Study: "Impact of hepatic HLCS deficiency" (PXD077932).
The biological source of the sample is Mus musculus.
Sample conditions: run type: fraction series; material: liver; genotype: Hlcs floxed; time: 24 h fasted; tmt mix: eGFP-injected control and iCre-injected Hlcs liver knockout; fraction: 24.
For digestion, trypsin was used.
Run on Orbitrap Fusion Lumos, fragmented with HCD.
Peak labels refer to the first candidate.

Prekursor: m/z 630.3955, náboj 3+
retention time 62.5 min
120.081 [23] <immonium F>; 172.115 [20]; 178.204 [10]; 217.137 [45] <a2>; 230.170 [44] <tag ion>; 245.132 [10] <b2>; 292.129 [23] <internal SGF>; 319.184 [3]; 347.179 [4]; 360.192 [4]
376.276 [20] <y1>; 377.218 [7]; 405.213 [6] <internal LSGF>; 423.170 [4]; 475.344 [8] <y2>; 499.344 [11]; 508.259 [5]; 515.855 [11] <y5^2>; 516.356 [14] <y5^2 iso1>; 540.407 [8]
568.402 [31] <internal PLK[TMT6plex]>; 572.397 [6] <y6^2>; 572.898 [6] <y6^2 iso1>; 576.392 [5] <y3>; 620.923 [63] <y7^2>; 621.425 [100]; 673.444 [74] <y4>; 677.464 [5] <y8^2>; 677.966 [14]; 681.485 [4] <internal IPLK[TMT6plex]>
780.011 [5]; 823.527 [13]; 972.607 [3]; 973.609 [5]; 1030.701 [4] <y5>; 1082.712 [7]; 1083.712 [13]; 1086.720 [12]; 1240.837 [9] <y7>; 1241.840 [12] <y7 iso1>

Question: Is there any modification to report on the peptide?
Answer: Yes. On the peptide: a TMT 6/10/11-plex tag on K9 and a TMT 6/10/11-plex tag on K13.

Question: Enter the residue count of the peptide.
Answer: It contains 13 residues.

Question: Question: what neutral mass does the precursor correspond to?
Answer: 1888.165 Da, i.e. (m/z − 1.00728) × 3.

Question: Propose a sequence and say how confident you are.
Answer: MLSGFIPLK[TMT6plex]PTVK[TMT6plex]
Probability: 0.99
Close rivals: nothing close

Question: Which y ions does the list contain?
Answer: y1, y2, y3, y4, y5, y6, y7 and y8.

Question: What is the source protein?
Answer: Murinoglobulin-1 (Mug1, P28665), residues 1387 to 1399 (not unique: other genes encoding it, 2).

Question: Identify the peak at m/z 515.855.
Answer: Ion y5^2 is the peak at m/z 515.855: the last 5 residues (KPTVK), charge 2+.

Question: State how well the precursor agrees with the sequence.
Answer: Referenced to the computed m/z of 630.3948, the error is +1.1 ppm.